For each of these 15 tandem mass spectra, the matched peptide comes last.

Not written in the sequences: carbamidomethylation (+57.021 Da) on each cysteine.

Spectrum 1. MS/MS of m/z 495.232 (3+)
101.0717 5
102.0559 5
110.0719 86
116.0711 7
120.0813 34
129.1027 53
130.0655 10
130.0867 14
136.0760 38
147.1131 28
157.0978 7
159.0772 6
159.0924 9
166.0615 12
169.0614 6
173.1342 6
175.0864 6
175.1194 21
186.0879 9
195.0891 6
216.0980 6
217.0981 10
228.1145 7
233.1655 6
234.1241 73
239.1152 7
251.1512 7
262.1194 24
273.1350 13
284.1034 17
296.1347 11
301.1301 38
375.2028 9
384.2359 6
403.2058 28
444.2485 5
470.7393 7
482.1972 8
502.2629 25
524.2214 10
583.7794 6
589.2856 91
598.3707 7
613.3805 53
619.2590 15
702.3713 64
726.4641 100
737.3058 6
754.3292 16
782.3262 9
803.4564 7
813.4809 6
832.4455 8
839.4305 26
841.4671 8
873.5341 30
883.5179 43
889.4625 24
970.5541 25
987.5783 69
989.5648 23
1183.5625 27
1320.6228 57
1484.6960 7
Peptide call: YHNETHLWNNR
Confidence in the match: 0.99
Modifications: none | Source protein: fumarate reductase (NADH) (Tb05.28F8.440, Q57W39) | Residues: 635-645
Peaks accounted for: 175.1194 is y1 +R; 403.2058 is y3 +NN; 589.2856 is y4 +W; 702.3713 is y5 +L; 839.4305 is y6 +H; 470.7393 is y7^2 +T; 1183.5625 is y9 +NE; 1320.6228 is y10 +H; 301.1301 is b2 +YH; 782.3262 is b6; 273.1350 is a2; 754.3292 is a6; 482.1972 is int. HNET; 102.0559 is E immonium; 110.0719 is H immonium; 136.0760 is Y immonium; 159.0924 is W immonium

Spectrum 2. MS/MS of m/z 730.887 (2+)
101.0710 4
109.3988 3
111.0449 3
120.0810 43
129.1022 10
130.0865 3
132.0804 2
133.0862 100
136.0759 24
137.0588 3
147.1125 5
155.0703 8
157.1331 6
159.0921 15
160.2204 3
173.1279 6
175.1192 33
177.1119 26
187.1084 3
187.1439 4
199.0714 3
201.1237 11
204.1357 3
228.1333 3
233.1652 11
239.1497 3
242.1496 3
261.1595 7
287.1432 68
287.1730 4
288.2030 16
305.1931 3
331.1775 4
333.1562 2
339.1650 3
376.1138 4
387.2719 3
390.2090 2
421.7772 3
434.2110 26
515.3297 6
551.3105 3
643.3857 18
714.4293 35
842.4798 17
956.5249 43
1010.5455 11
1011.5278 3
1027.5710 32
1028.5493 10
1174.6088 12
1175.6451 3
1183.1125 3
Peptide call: [Acetyl]-MLFANQAQQVLR
Confidence in the match: 0.99
Modifications: acetylation on the N-terminus | Source protein: CCT-beta (Tb11.42.0003, Q386W9) | Residues: 1-12
Peaks accounted for: 175.1192 is y1 +R; 288.2030 is y2 +L; 387.2719 is y3 +V; 515.3297 is y4 +Q; 643.3857 is y5 +Q; 714.4293 is y6 +A; 842.4798 is y7 +Q; 956.5249 is y8 +N; 1027.5710 is y9 +A; 287.1432 is b2 +[Acetyl]-ML; 434.2110 is b3 +F; 1010.5455 is y9-17; 228.1333 is int. QV; 233.1652 is int. LF-28; 261.1595 is int. LF; 333.1562 is int. FAN; 101.0710 is Q immonium; 120.0810 is F immonium

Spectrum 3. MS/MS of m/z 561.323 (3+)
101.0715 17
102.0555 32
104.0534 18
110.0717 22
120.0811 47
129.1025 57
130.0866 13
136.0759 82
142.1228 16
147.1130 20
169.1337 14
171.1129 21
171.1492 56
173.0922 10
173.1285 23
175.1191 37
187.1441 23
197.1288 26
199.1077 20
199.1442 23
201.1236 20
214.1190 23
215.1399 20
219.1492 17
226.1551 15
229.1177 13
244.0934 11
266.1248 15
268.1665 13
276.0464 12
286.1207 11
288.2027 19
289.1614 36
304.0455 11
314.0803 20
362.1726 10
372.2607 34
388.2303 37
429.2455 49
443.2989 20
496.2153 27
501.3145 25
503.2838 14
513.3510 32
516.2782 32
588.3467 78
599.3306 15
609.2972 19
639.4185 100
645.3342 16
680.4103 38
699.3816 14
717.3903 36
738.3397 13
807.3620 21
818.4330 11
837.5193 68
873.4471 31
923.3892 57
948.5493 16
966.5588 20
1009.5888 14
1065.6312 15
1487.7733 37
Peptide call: LTATMVVEPTPVAPKK
Confidence in the match: 0.99
Modifications: none | Source protein: Cilia- and flagella-associated protein 36 (Tb10.70.1130, Q38B23) | Residues: 246-261
Peaks accounted for: 147.1130 is y1 +K; 372.2607 is y3 +PK; 443.2989 is y4 +A; 639.4185 is y6 +PV; 837.5193 is y8 +PT; 966.5588 is y9 +E; 1065.6312 is y10 +V; 215.1399 is b2 +LT; 129.1025 is y1-18; 130.0866 is y1-17; 948.5493 is y9-18; 197.1288 is b2-18; 268.1665 is b3-18; 187.1441 is a2; 102.0555 is E immonium; 104.0534 is M immonium

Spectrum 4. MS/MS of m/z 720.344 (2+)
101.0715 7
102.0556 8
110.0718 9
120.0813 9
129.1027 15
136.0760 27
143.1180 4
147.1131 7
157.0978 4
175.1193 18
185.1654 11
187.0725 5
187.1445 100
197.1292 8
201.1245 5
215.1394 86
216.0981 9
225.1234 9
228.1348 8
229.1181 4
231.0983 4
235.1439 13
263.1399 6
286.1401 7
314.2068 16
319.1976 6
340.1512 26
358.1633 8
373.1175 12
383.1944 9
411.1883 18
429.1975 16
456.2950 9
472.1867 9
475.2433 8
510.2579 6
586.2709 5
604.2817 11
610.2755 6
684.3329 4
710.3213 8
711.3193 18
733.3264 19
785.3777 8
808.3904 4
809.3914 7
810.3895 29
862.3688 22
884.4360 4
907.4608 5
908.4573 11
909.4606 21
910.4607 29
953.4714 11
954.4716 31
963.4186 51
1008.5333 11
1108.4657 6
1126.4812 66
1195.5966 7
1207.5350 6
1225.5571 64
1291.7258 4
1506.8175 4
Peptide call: TIVYTEEEWNR
Confidence in the match: 0.99
Modifications: none | Source protein: Paraflagellar rod protein (Tb03.5L5.480, Q580U4) | Residues: 575-585
Peaks accounted for: 175.1193 is y1 +R; 475.2433 is y3 +WN; 604.2817 is y4 +E; 733.3264 is y5 +E; 862.3688 is y6 +E; 963.4186 is y7 +T; 1126.4812 is y8 +Y; 1225.5571 is y9 +V; 215.1394 is b2 +TI; 314.2068 is b3 +V; 586.2709 is y4-18; 358.1633 is y5-18^2; 1108.4657 is y8-18; 1207.5350 is y9-18; 197.1292 is b2-18; 187.1445 is a2; 231.0983 is int. TE; 235.1439 is int. VY-28; 263.1399 is int. VY; 102.0556 is E immonium; 136.0760 is Y immonium

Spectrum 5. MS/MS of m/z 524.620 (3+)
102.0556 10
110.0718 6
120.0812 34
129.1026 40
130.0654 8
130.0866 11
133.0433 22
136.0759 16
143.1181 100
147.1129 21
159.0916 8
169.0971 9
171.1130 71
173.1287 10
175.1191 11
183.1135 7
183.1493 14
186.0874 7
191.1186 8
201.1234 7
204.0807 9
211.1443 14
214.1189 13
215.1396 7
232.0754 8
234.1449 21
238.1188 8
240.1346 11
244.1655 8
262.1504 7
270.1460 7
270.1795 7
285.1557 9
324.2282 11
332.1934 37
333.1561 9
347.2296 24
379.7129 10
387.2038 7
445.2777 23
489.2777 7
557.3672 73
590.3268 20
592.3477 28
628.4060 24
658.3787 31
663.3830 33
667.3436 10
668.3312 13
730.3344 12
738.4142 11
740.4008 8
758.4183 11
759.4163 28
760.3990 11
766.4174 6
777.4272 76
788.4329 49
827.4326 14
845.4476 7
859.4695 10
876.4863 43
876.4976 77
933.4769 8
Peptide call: QKELEGVCAPILSK
Confidence in the match: 0.90
Modifications: only the fixed ones | Source protein: Heat shock 70 kDa protein 4 (P11145) | Residues: 599-612
Peaks accounted for: 147.1129 is y1 +K; 234.1449 is y2 +S; 347.2296 is y3 +L; 557.3672 is y5 +PI; 628.4060 is y6 +A; 788.4329 is y7 +C; 129.1026 is y1-18; 130.0866 is y1-17; 270.1795 is y5-18^2; 240.1346 is b2-17; 667.3436 is b6-18; 668.3312 is b6-17; 766.4174 is b7-18; 324.2282 is int. PIL; 102.0556 is E immonium; 133.0433 is C(cam) immonium

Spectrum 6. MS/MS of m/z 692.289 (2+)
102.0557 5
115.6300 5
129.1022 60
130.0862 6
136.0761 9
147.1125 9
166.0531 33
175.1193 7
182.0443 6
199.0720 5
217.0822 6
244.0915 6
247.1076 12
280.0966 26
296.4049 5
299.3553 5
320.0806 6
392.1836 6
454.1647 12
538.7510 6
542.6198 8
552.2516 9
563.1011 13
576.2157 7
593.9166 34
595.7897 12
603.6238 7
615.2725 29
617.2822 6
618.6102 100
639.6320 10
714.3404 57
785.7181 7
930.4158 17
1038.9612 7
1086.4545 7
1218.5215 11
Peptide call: RDDEVVSESSNM[Oxidation]
Confidence in the match: 0.90
Modifications: oxidation on M12 | Source protein: UDP-N-acetylglucosamine diphosphorylase (Tb11.02.0120, Q386Q8) | Residues: 534-545
Peaks accounted for: 166.0531 is y1 +M[Oxidation]; 280.0966 is y2 +N; 454.1647 is y4 +SS; 615.2725 is b5; 714.3404 is b6 +V; 930.4158 is b8 +SE; 1218.5215 is b11 +SSN; 392.1836 is b7-18^2; 102.0557 is E immonium

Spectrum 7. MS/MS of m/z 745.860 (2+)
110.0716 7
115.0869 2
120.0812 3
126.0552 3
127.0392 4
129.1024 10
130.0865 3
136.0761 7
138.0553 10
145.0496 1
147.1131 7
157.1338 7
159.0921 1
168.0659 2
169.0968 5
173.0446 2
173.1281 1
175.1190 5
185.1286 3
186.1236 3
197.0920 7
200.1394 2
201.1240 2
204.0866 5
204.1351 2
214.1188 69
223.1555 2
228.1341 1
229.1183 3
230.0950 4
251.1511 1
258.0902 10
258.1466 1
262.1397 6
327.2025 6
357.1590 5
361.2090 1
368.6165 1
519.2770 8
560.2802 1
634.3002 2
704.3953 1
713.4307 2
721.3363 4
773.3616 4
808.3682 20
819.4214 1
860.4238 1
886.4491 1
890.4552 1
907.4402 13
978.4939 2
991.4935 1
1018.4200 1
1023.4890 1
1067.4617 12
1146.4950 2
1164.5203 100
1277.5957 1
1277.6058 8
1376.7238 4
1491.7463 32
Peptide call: VNLPCVSSDGTVDK
Confidence in the match: 0.99
Modifications: only the fixed ones | Source protein: Ubiquitin-conjugating enzyme, putative (Tb11.02.0815, Q386I0) | Residues: 82-95
Peaks accounted for: 147.1131 is y1 +K; 262.1397 is y2 +D; 361.2090 is y3 +V; 519.2770 is y5 +GT; 634.3002 is y6 +D; 721.3363 is y7 +S; 808.3682 is y8 +S; 907.4402 is y9 +V; 1067.4617 is y10 +C; 1164.5203 is y11 +P; 1277.6058 is y12 +L; 214.1188 is b2 +VN; 327.2025 is b3 +L; 129.1024 is y1-18; 130.0865 is y1-17; 197.0920 is b2-17; 186.1236 is a2; 173.1281 is int. TV-28; 200.1394 is int. NL-28; 201.1240 is int. TV; 228.1341 is int. NL; 230.0950 is int. PC-28; 258.0902 is int. PC; 258.1466 is int. GTV; 357.1590 is int. PCV

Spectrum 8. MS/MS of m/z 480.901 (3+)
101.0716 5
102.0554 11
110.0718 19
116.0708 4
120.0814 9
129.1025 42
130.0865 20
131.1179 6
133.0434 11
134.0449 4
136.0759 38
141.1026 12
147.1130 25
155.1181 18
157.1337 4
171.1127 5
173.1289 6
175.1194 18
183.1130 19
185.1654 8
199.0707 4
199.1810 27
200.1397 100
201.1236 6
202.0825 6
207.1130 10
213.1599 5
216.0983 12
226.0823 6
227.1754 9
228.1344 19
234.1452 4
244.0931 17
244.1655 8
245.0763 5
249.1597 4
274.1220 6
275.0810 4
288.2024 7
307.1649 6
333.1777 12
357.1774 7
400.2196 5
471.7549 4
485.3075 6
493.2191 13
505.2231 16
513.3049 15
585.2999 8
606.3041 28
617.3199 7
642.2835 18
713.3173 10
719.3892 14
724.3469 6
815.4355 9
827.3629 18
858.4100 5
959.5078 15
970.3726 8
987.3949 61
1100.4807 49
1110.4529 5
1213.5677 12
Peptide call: NIILCNAHGDGEK
Confidence in the match: 0.99
Modifications: only the fixed ones | Source protein: Coatomer subunit alpha (Tb04.5D20.570, Q57UT0) | Residues: 416-428
Peaks accounted for: 147.1130 is y1 +K; 333.1777 is y3 +GE; 505.2231 is y5 +GD; 642.2835 is y6 +H; 713.3173 is y7 +A; 827.3629 is y8 +N; 987.3949 is y9 +C; 1100.4807 is y10 +L; 1213.5677 is y11 +I; 228.1344 is b2 +NI; 129.1025 is y1-18; 130.0865 is y1-17; 970.3726 is y9-17; 200.1397 is a2; 199.1810 is int. II-28; 227.1754 is int. II; 274.1220 is int. LC; 275.0810 is int. CN; 102.0554 is E immonium; 110.0718 is H immonium; 133.0434 is C(cam) immonium

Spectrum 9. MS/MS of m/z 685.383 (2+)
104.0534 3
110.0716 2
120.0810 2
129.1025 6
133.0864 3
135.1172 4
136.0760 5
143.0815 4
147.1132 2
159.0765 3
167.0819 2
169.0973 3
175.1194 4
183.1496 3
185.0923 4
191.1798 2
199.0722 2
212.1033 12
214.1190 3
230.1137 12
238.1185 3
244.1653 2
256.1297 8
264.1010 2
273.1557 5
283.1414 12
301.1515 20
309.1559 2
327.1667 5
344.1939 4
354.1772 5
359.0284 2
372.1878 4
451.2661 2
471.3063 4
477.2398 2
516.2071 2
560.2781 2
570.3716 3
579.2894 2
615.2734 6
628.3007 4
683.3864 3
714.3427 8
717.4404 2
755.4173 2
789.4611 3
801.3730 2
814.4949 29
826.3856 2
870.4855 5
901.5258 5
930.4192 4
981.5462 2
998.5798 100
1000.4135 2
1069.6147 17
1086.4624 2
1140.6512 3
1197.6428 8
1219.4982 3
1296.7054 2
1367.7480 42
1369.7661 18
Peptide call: ASAAAPSPFVARPK
Confidence in the match: 0.99
Modifications: none | Source protein: 60S ribosomal protein L7a (Tb08.29O4.590, Q57VM1) | Residues: 32-45
Peaks accounted for: 147.1132 is y1 +K; 244.1653 is y2 +P; 471.3063 is y4 +AR; 570.3716 is y5 +V; 717.4404 is y6 +F; 814.4949 is y7 +P; 901.5258 is y8 +S; 451.2661 is y8^2; 998.5798 is y9 +P; 1069.6147 is y10 +A; 1140.6512 is y11 +A; 159.0765 is b2 +AS; 230.1137 is b3 +A; 301.1515 is b4 +A; 372.1878 is b5 +A; 129.1025 is y1-18; 981.5462 is y9-17; 212.1033 is b3-18; 283.1414 is b4-18; 354.1772 is b5-18; 273.1557 is a4; 344.1939 is a5; 1369.7661 is parent; 143.0815 is int. AA; 167.0819 is int. PS-18; 169.0973 is int. AP; 185.0923 is int. PS; 214.1190 is int. AAA; 238.1185 is int. APS-18; 256.1297 is int. APS; 327.1667 is int. AAPS; 120.0810 is F immonium

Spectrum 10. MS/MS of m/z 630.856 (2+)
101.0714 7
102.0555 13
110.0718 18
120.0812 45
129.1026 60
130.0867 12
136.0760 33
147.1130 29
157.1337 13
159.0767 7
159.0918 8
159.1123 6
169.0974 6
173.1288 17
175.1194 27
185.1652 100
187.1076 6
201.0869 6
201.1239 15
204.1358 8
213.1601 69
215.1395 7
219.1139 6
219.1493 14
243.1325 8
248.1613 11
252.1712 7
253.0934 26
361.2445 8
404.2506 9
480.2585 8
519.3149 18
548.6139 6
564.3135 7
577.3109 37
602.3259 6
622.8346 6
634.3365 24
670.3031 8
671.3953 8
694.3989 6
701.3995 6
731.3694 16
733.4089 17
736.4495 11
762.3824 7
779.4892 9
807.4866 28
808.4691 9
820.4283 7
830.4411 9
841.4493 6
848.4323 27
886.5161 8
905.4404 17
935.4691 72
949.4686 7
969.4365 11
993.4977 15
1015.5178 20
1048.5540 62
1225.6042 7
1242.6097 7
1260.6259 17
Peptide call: LVISDVDGTITK
Confidence in the match: 0.99
Modifications: none | Source protein: Lipin, putative (Tb07.10C21.580, Q582G0) | Residues: 441-452
Peaks accounted for: 147.1130 is y1 +K; 248.1613 is y2 +T; 361.2445 is y3 +I; 519.3149 is y5 +GT; 634.3365 is y6 +D; 733.4089 is y7 +V; 848.4323 is y8 +D; 935.4691 is y9 +S; 1048.5540 is y10 +I; 213.1601 is b2 +LV; 129.1026 is y1-18; 130.0867 is y1-17; 185.1652 is a2; 159.0767 is int. GT; 173.1288 is int. IS-28; 201.1239 is int. IS; 215.1395 is int. TI

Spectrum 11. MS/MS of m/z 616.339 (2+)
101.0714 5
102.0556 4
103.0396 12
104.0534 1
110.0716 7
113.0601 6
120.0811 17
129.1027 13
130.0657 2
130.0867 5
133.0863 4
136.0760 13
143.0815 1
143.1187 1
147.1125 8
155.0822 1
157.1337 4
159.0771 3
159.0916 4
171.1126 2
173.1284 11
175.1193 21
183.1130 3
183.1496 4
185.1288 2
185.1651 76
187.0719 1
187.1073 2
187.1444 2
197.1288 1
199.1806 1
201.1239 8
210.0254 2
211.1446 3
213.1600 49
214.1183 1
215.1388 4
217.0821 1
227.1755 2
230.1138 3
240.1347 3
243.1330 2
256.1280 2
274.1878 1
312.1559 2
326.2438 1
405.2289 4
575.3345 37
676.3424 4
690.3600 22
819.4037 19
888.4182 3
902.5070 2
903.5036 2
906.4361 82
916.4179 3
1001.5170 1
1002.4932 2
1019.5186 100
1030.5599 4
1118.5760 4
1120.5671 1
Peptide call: LVLSEDGLMVR
Confidence in the match: 0.99
Modifications: none | Source protein: La protein (Tb10.70.5360, Q38C07) | Residues: 73-83
Peaks accounted for: 175.1193 is y1 +R; 274.1878 is y2 +V; 405.2289 is y3 +M; 575.3345 is y5 +GL; 690.3600 is y6 +D; 819.4037 is y7 +E; 906.4361 is y8 +S; 1019.5186 is y9 +L; 213.1600 is b2 +LV; 326.2438 is b3 +L; 888.4182 is y8-18; 1001.5170 is y9-18; 1002.4932 is y9-17; 185.1651 is a2; 143.1187 is int. GL-28; 171.1126 is int. GL; 173.1284 is int. LS-28; 183.1130 is int. LS-18; 201.1239 is int. LS; 217.0821 is int. SE; 102.0556 is E immonium; 104.0534 is M immonium

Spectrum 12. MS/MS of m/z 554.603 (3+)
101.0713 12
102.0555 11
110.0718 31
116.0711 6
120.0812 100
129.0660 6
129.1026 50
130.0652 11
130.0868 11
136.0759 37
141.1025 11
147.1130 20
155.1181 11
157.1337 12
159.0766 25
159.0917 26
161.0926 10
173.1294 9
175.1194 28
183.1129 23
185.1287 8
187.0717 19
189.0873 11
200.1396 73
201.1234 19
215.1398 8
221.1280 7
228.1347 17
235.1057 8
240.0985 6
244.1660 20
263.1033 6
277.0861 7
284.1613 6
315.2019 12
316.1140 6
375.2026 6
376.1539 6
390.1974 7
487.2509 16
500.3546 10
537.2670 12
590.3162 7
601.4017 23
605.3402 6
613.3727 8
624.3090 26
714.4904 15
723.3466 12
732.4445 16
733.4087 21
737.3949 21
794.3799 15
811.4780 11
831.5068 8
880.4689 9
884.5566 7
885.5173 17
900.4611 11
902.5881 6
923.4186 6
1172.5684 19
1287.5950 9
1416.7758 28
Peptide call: NLFDGGSAYLHGDAPK
Confidence in the match: 0.99
Modifications: none | Source protein: Uncharacterized protein (Tb08.5H5.160, Q57UK9) | Residues: 155-170
Peaks accounted for: 147.1130 is y1 +K; 244.1660 is y2 +P; 315.2019 is y3 +A; 487.2509 is y5 +GD; 624.3090 is y6 +H; 737.3949 is y7 +L; 900.4611 is y8 +Y; 1172.5684 is y12; 1287.5950 is y13 +D; 228.1347 is b2 +NL; 375.2026 is b3 +F; 129.1026 is y1-18; 130.0868 is y1-17; 200.1396 is a2; 159.0766 is int. SA; 187.0717 is int. DA; 235.1057 is int. AY; 263.1033 is int. FD; 110.0718 is H immonium; 120.0812 is F immonium; 136.0759 is Y immonium

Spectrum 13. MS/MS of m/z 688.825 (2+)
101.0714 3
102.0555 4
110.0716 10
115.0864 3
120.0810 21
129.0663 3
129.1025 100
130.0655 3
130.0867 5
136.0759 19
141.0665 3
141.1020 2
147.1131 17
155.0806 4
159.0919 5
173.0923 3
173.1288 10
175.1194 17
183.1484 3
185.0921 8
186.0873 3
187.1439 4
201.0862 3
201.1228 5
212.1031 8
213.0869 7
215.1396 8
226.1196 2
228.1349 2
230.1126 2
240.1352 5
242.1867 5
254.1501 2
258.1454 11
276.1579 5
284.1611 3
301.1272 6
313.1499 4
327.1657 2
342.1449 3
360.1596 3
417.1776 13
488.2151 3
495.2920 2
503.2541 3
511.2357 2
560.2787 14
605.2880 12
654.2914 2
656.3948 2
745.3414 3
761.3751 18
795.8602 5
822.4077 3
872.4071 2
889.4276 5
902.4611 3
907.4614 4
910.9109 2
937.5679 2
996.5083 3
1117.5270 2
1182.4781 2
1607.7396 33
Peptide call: [Gln->pyro-Glu]-QTFGAQGVTAEER
Confidence in the match: 0.99
Modifications: cyclisation to pyroglutamate on the N-terminus | Source protein: RNasePH-like protein exosome-associated protein 1 Rrp42 homologue (TbEAP1, Q4GYW4) | Residues: 124-136
Peaks accounted for: 175.1194 is y1 +R; 605.2880 is y5; 761.3751 is y7 +GV; 889.4276 is y8 +Q; 213.0869 is b2 +[Gln->pyro-Glu]-QT; 360.1596 is b3 +F; 417.1776 is b4 +G; 488.2151 is b5 +A; 872.4071 is y8-17; 342.1449 is b3-18; 185.0921 is a2; 240.1352 is int. GVT-18; 258.1454 is int. GVT; 101.0714 is Q immonium; 102.0555 is E immonium; 120.0810 is F immonium

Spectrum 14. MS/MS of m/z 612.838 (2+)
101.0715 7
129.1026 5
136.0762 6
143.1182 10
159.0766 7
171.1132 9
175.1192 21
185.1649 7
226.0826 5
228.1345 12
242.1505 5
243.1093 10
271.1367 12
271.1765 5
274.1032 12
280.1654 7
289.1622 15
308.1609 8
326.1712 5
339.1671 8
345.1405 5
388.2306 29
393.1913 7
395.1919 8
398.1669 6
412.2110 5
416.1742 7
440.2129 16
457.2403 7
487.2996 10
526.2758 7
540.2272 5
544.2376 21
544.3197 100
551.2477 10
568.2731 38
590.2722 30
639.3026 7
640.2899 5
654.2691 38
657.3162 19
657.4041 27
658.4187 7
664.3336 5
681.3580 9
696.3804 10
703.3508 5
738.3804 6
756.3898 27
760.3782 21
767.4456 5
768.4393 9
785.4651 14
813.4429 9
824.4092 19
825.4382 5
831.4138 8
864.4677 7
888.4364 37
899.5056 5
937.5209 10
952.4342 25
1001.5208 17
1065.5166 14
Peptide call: [Gln->pyro-Glu]-QTLNQLGVVNR
Confidence in the match: 0.99
Modifications: cyclisation to pyroglutamate on the N-terminus | Source protein: Short-chain dehydrogenase, putative (Tb05.30H13.140, Q57VE2) | Residues: 258-268
Peaks accounted for: 175.1192 is y1 +R; 289.1622 is y2 +N; 388.2306 is y3 +V; 487.2996 is y4 +V; 544.3197 is y5 +G; 657.4041 is y6 +L; 785.4651 is y7 +Q; 899.5056 is y8 +N; 326.1712 is b3 +[Gln->pyro-Glu]-QTL; 440.2129 is b4 +N; 568.2731 is b5 +Q; 681.3580 is b6 +L; 738.3804 is b7 +G; 768.4393 is y7-17; 308.1609 is b3-18; 551.2477 is b5-17; 664.3336 is b6-17; 457.2403 is int. TLNQ; 101.0715 is Q immonium

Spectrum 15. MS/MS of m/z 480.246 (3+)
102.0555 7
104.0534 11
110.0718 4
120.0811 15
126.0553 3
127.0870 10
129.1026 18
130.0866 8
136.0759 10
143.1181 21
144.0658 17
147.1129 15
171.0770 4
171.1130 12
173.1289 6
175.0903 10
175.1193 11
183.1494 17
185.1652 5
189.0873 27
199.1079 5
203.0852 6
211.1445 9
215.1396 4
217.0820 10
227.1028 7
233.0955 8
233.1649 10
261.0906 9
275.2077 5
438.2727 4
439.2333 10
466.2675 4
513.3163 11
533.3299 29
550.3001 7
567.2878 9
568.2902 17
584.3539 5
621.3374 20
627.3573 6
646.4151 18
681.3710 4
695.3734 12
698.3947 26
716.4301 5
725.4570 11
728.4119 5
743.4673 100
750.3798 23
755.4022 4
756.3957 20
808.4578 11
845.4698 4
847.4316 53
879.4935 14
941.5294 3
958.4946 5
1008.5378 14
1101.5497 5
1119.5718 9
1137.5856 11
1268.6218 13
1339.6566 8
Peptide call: VAMEEALEQYKK
Confidence in the match: 0.99
Modifications: none | Source protein: Nucleolar protein 56 (Tb08.10J17.600, Q580Z5) | Residues: 430-441
Peaks accounted for: 147.1129 is y1 +K; 275.2077 is y2 +K; 438.2727 is y3 +Y; 695.3734 is y5 +EQ; 808.4578 is y6 +L; 879.4935 is y7 +A; 1008.5378 is y8 +E; 1137.5856 is y9 +E; 1268.6218 is y10 +M; 1339.6566 is y11 +A; 171.1130 is b2 +VA; 129.1026 is y1-18; 130.0866 is y1-17; 1119.5718 is y9-18; 143.1181 is a2; 102.0555 is E immonium; 104.0534 is M immonium; 136.0759 is Y immonium

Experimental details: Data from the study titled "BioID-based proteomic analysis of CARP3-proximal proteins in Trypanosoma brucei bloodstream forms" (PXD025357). The specimen is from Trypanosoma brucei. Proteolysis: trypsin. What were the spectra measured on? Q Exactive. Where isotope peaks gave a fragment's charge, it was converted to its singly charged m/z.